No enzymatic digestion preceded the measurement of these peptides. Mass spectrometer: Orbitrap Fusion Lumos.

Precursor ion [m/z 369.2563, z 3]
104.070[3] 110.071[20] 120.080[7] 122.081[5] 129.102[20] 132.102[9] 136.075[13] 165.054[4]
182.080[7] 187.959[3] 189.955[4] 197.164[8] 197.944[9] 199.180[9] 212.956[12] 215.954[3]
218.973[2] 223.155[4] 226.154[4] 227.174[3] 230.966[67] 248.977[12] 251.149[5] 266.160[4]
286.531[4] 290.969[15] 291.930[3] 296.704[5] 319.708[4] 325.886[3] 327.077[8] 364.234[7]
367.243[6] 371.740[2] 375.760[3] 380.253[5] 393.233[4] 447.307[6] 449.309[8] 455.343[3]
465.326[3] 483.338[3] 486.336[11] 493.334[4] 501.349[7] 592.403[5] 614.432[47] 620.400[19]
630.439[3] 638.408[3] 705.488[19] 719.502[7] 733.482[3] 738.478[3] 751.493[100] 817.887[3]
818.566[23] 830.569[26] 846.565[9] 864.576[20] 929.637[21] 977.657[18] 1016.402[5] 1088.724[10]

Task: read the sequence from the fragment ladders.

Neutral mass 1104.747 Da (precursor m/z 369.2563, 3+).

y ladder, starting at 19.018 for water plus a proton, read from the C-terminus:
y1 132.102: +113.084 = L/I
y? 486.336: +354.234 = a gap of unknown composition
y? 614.432: +128.096 = K
y? 751.493: +137.061 = H
y? 864.576: +113.083 = L/I
y? 977.657: +113.081 = L/I
Gap between the last y ion and the whole peptide (MH+): 128.10 = K

Partial sequence: KLLHK[354.234]L. L = Leu or Ile.

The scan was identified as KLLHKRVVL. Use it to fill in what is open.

RVV weighs 354.238, for the gap of 354.234.
Whole peptide: calculated 1104.750 Da, measured 1104.747.

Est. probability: 99%
Assignments: Imm-H 110.071; y1 132.102; internal LLH 364.234; b6-NH3++ 380.253; internal KRVV 483.338; y4 486.336; y5 614.432; y6 751.493; y7 864.576; y8 977.657